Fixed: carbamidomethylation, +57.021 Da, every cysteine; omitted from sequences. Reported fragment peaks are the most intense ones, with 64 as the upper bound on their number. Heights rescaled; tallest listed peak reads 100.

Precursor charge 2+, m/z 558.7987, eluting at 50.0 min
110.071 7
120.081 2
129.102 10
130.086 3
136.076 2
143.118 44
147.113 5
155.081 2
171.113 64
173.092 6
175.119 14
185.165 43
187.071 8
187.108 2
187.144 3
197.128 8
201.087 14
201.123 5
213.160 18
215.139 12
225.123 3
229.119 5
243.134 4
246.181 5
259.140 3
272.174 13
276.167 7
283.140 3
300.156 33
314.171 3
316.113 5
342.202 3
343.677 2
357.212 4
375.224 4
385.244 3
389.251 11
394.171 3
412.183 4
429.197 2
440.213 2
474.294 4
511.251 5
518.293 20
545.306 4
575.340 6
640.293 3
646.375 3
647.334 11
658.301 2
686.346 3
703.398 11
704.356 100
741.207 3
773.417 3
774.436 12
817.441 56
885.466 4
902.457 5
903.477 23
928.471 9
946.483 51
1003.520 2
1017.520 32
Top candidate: VAELGEEITR, probability 0.99
Monoisotopic mass: 1115.5823 Da | Matched intensity: 69% | Backbone bonds with an ion: 9 of 9
What each peak is: 175.12 is y1 | 276.17 is y2 | 389.25 is y3 | 518.29 is y4 | 647.33 is y5 | 704.36 is y6 | 817.44 is y7 | 946.48 is y8 | 1017.52 is y9 | 171.11 is b2 | 300.16 is b3 | 259.14 is y2-NH3 | 686.35 is y6-H2O | 343.68 is y6-H2O++ | 928.47 is y8-H2O | 143.12 is a2 | 173.09 is internal AE-CO | 187.07 is internal GE | 187.14 is internal IT-CO | 197.13 is internal IT-H2O | 201.09 is internal AE | 215.14 is internal IT | 225.12 is internal EL-H2O | 243.13 is internal EL | 314.17 is internal AEL | 316.11 is internal GEE | 429.20 is internal ELGE
Probable co-eluting peptide: LVEAGATVEVK/2 at m/z 558.32, with 147.11 is y1 | 213.16 is b2 | 246.18 is y2 | 342.20 is b3 | 375.22 is y3 | 474.29 is y4 | 575.34 is y5 | 646.38 is y6 | 703.40 is y7 | 774.44 is y8 | 903.48 is y9

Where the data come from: The digest was prepared with trypsin. Recorded with HCD fragmentation (instrument: Orbitrap Exploris 480).